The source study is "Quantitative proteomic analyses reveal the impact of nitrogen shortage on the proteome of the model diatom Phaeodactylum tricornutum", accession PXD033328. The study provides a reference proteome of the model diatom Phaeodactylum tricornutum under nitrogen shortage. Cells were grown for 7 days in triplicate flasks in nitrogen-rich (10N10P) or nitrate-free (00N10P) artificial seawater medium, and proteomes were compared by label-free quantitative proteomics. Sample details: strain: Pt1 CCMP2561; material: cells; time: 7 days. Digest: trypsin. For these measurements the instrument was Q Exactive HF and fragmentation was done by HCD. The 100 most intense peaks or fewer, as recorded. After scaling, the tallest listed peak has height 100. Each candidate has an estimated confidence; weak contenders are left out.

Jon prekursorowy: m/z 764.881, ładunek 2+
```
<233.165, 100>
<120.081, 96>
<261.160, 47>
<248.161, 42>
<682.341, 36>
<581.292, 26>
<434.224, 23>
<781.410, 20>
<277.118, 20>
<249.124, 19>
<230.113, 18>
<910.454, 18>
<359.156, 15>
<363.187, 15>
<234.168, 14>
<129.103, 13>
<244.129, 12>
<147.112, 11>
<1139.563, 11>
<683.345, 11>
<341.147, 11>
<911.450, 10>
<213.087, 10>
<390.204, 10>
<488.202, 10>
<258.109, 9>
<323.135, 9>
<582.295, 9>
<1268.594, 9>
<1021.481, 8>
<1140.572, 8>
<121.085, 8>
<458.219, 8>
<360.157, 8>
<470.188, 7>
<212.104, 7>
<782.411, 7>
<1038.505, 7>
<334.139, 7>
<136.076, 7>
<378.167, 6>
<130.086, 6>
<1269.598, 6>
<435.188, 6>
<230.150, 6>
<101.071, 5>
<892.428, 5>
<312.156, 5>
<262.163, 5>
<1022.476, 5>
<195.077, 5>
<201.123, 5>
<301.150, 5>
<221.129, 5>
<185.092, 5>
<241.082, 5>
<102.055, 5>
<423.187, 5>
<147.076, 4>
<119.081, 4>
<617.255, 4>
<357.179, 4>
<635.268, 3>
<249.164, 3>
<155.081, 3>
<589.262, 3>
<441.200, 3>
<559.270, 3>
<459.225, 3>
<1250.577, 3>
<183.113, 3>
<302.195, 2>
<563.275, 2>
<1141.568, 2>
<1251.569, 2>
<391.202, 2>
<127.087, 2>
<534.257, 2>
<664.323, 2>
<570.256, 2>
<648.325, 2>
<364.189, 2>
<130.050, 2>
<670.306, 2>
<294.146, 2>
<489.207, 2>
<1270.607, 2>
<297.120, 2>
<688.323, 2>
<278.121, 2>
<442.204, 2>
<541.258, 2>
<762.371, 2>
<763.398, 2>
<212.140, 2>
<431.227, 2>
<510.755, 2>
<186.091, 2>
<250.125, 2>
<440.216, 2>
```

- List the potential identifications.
  IFETQEVTFADTK (prob. 0.99)

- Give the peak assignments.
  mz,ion
147.11,y(1)
248.16,y(2)
363.19,y(3)
434.22,y(4)
581.29,y(5)
682.34,y(6)
781.41,y(7)
391.20,y(7)++
910.45,y(8)
1038.51,y(9)
1139.56,y(10)
1268.59,y(11)
261.16,b(2)
390.20,b(3)
129.10,y(1)-H2O
130.09,y(1)-NH3
230.15,y(2)-H2O
563.28,y(5)-H2O
664.32,y(6)-H2O
892.43,y(8)-H2O
1021.48,y(9)-NH3
510.76,y(9)-H2O++
1250.58,y(11)-H2O
233.17,a(2)
183.11,VT-H2O internal
201.12,VT internal
212.10,TQ-H2O internal
221.13,TF-CO internal
230.11,TQ internal
249.12,TF internal
258.11,QE internal
277.12,FE internal
334.14,FAD internal
341.15,ETQ-H2O internal
357.18,QEV internal
359.16,ETQ internal
360.16,FET-H2O internal
378.17,FET internal
435.19,TFAD internal
488.20,ETQE internal
101.07,immonium Q
102.06,immonium E
120.08,immonium F
121.09,immonium F isotope
234.17,a(2) isotope
249.16,y(2) isotope
250.13,TF internal isotope
262.16,b(2) isotope
278.12,FE internal isotope
364.19,y(3) isotope
489.21,ETQE internal isotope
582.30,y(5) isotope
683.35,y(6) isotope
782.41,y(7) isotope
911.45,y(8) isotope
1022.48,y(9)-NH3 isotope
1140.57,y(10) isotope
1141.57,y(10) 2nd isotope
1251.57,y(11)-H2O isotope
1269.60,y(11) isotope
1270.61,y(11) 2nd isotope

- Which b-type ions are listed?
  b2 and b3.

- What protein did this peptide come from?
  Ketol-acid reductoisomerase, chloroplastic (PHATRDRAFT_30967, B7GDA6), residues 45 to 57 (shared; other genes: 1).

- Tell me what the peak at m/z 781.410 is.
  The ion y(7) gives the peak at m/z 781.410; it corresponds to the last 7 residues (VTFADTK), charge 1+.